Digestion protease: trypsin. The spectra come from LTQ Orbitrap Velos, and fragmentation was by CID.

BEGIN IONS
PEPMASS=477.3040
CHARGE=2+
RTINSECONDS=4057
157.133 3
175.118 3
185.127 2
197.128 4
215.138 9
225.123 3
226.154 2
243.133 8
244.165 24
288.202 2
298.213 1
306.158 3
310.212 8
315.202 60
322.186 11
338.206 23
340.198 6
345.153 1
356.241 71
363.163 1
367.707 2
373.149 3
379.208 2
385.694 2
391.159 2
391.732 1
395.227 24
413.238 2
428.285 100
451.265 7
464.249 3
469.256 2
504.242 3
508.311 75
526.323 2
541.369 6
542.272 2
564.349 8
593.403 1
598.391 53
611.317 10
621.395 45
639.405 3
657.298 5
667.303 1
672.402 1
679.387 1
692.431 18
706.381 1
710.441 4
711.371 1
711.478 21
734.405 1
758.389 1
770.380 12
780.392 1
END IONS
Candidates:
#1 EIIGLLAPK | 99%
PTMs: none | Monoisotopic mass: 952.5957 Da | Error: -2.4 ppm | Matched intensity: 83% | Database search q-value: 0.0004 | Order not fixed by the main ion series: E1-I2, P8-K9
Identified fragments: 157.13 [LA-CO internal], 185.13 [LA internal], 215.14 [a2], 225.12 [b2-H2O], 226.15 [y2-H2O], 243.13 [b2], 244.17 [y2], 298.21 [LLA internal], 315.20 [y3], 338.21 [b3-H2O], 356.24 [y7++], 395.23 [b4-H2O], 413.24 [b4], 428.29 [y4], 508.31 [b5-H2O], 526.32 [b5], 541.37 [y5], 598.39 [y6], 621.40 [b6-H2O], 639.41 [b6], 692.43 [b7-H2O], 710.44 [b7], 711.48 [y7]